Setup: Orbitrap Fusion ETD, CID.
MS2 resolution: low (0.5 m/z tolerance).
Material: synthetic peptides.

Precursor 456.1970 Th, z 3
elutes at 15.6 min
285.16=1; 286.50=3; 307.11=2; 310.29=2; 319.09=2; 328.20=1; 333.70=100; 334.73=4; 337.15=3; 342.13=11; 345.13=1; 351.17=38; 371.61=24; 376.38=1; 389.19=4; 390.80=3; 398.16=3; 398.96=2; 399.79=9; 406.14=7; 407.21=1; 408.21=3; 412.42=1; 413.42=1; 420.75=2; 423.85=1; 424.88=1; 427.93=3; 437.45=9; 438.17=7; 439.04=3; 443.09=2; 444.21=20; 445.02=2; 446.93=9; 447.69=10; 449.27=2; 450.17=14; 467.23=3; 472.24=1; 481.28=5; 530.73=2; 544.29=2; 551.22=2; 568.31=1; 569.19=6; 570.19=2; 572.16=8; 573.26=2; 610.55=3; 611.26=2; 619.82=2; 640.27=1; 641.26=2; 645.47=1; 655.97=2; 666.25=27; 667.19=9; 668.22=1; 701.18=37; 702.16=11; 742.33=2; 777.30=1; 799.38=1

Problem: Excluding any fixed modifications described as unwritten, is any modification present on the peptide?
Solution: Yes, as follows: oxidation on M1 and carbamidomethylation on C10.

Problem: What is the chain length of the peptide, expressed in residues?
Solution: The peptide has 11 residues.

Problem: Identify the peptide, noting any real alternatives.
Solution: M[Oxidation]HTGEEPYVC[Carbamidomethyl]K
Confidence: 99%

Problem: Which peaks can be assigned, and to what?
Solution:
333.70 → y5++
351.17 → b6++
701.18 → b6
666.25 → y5
450.17 → parent-H2O+++
342.13 → b6-H2O++
702.16 → b6 isotope
399.79 → b7++
667.19 → y5 isotope
572.16 → b5
406.14 → y3
569.19 → y4
481.28 → b8++
286.50 → b5++
398.16 → y6++
573.26 → b5 isotope
551.22 → y4-H2O
570.19 → y4 isotope
407.21 → y3 isotope

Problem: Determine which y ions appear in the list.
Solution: y3, y4, y5 and y6.

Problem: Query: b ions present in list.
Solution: b5, b6, b7 and b8.

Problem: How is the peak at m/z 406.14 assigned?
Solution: m/z 406.14 corresponds to y3, i.e. the last 3 residues (VCK), charge 1+.

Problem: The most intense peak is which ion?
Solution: The signal at m/z 333.70 corresponds to y5++, namely the last 5 residues (PYVCK), charge 2+.